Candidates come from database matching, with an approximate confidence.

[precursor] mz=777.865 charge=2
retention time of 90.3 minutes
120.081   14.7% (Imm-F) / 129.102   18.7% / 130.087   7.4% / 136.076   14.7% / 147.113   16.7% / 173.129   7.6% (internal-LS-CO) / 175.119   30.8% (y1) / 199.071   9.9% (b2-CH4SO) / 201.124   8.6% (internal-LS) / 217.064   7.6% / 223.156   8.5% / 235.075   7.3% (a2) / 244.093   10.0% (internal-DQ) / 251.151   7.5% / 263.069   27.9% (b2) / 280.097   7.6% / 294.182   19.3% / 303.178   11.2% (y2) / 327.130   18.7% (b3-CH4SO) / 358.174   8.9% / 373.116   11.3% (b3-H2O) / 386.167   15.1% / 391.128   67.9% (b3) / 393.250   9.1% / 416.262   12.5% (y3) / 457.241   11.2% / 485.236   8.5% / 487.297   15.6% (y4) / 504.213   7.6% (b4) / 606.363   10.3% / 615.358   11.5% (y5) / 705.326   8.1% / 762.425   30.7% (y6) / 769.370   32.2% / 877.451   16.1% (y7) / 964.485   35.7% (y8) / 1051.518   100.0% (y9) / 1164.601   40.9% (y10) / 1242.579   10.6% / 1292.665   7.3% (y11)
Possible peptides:
1. M(ox)DQLSSDFQALQR [99%]
Modified residues: oxidation on M1
Cleavages seen: 11 of 12
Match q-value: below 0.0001
Precursor neutral mass: 1553.715 Da
Order not fixed by the main ion series: M1-D2

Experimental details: Source species: Homo sapiens. Sample details: strain: MOLM-14; material: cells; genotype: NRAS G12C; extract: multiplexed kinase inhibitor bead enrichment. The protease here was trypsin. Precursors were fragmented using HCD; instrument: Q Exactive HF.